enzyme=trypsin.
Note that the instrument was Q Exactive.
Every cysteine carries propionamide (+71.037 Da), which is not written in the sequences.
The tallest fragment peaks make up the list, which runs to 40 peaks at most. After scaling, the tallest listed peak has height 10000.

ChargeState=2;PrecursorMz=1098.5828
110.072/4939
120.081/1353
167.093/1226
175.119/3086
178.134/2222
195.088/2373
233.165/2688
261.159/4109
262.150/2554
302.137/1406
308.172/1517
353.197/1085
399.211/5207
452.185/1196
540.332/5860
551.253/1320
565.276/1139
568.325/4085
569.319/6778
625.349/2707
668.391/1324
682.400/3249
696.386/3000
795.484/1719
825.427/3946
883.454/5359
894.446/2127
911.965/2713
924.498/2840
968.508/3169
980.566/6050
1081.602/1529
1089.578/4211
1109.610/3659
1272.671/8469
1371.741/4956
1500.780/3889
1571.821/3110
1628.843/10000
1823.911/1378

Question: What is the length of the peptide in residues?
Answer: Length: 20 residues.

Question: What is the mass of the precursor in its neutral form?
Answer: The value is 2195.151 Da, the product of (m/z − 1.00728) and 2.

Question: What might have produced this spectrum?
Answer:
#1 LFLGHGAEVYEGQIIGIHSR - 0.99

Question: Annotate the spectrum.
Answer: 110.07 [immonium H], 120.08 [immonium F], 167.09 [int. GH-CO], 175.12 [y1], 195.09 [int. GH], 233.17 [a2], 261.16 [b2], 262.15 [y2], 308.17 [int. LGH], 399.21 [y3], 540.33 [a5], 568.33 [b5], 569.32 [y5], 625.35 [b6], 668.39 [a7], 682.40 [y6], 696.39 [b7], 795.48 [y7], 825.43 [b8], 883.45 [y16^2+], 911.97 [y17^2+], 924.50 [b9], 968.51 [y18^2+], 980.57 [y9], 1089.58 [parent-H2O^2+], 1109.61 [y10], 1272.67 [y11], 1371.74 [y12], 1500.78 [y13], 1571.82 [y14], 1628.84 [y15]

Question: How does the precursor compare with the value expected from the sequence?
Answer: The error is +1.1 ppm relative to the theoretical m/z of 1098.5816.